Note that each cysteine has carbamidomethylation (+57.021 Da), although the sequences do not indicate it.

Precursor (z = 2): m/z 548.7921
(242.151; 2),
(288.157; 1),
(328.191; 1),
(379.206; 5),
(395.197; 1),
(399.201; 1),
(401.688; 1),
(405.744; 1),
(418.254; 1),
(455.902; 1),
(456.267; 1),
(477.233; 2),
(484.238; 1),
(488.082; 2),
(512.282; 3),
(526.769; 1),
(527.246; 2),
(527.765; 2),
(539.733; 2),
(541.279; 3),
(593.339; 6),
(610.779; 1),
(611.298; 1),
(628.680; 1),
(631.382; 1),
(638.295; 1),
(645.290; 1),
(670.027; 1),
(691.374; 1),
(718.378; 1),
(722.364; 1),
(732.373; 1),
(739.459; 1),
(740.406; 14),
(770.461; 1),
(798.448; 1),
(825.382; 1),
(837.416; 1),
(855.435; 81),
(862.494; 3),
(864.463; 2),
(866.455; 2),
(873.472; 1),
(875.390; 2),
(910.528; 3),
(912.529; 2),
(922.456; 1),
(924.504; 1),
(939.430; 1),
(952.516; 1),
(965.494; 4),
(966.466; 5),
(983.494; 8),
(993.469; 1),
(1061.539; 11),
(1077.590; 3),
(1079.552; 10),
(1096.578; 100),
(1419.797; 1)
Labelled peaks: y3 at 379.206, y4 at 593.339, y5 at 740.406, y6 at 855.435, y7 at 983.494, b2 at 242.151, b5 at 718.378, b7 at 922.456, y6-H2O at 837.416, y7-H2O at 965.494, y7-NH3 at 966.466, prec at 1096.578, internal-DFK[+86.0368] at 477.233
Call: LQDFK[+86.0368]GFR
Match confidence: fairly high
Calculated monoisotopic mass: 1095.5713 Da | Precursor mass error: -1.5 ppm | Share of listed intensity explained: 73% | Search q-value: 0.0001 | Residues whose order the peaks leave open: G6-F7

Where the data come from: The biological source of the sample is Mus musculus. The study asks whether protein lactylation drives the transition from acute kidney injury to chronic kidney disease in mice. Severe and moderate ischemic AKI models (35 or 25 min bilateral renal ischemia) were compared, and the lactylome of kidney tissue was profiled over time after injury. Experimental condition: material: kidney. The digestion used trypsin. Instrument for these spectra: timsTOF Pro. Where isotope peaks gave a fragment's charge, it was converted to its singly charged m/z.